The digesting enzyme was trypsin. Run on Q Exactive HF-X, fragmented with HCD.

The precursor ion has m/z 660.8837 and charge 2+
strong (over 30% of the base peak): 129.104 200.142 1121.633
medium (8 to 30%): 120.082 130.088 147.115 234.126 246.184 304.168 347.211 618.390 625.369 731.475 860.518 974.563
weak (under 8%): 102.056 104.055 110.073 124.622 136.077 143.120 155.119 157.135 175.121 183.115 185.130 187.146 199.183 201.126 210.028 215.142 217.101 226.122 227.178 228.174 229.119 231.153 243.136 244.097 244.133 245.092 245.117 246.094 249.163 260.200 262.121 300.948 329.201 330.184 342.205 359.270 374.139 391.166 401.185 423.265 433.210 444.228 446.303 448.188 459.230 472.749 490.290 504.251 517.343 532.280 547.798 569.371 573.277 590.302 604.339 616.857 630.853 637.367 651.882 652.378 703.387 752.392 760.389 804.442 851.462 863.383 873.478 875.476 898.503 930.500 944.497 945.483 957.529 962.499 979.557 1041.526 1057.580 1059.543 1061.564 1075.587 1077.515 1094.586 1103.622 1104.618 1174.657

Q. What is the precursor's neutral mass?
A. 1319.753 Da = 2 × (m/z − 1.00728).

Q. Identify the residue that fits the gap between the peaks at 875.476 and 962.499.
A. They sit 87.023 apart, and that matches serine (S) (residue mass 87.032).

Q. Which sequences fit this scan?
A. {"AKFNEITASLVK": "90%"}

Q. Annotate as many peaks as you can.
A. 147.115 [y(1)]; 246.184 [y(2)]; 359.270 [y(3)]; 446.303 [y(4)]; 517.343 [y(5)]; 618.390 [y(6)]; 731.475 [y(7)]; 860.518 [y(8)]; 974.563 [y(9)]; 1121.633 [y(10)]; 625.369 [y(11)(2+)]; 200.142 [b(2)]; 347.211 [b(3)]; 590.302 [b(5)]; 703.387 [b(6)]; 804.442 [b(7)]; 875.476 [b(8)]; 962.499 [b(9)]; 1075.587 [b(10)]; 1174.657 [b(11)]; 129.104 [y(1)-18]; 130.088 [y(1)-17]; 228.174 [y(2)-18]; 957.529 [y(9)-17]; 1103.622 [y(10)-18]; 616.857 [y(11)-17(2+)]; 183.115 [b(2)-17]; 329.201 [b(3)-18]; 330.184 [b(3)-17]; 444.228 [b(4)-17]; 573.277 [b(5)-17]; 944.497 [b(9)-18]; 945.483 [b(9)-17]; 472.749 [b(9)-18(2+)]; 1057.580 [b(10)-18]; 651.882 [p-18(2+)]; 652.378 [p-17(2+)]; 187.146 [int IT-28]; 201.126 [int SL]; 215.142 [int IT]; 243.136 [int EI]; 244.097 [int NE]; 504.251 [int FNEI]; 102.056 [imm E]; 120.082 [imm F]; 1104.618 [y(10)-18 13C]
Further peaks fit a co-eluting peptide: NFEGIVEVNGDK (2+), giving 262.121 [b(2)]; 391.166 [b(3)]; 433.210 [y(4)]; 448.188 [b(4)]; 532.280 [y(5)]; 760.389 [y(7)]; 873.478 [y(8)]; 930.500 [y(9)]; 1059.543 [y(10)]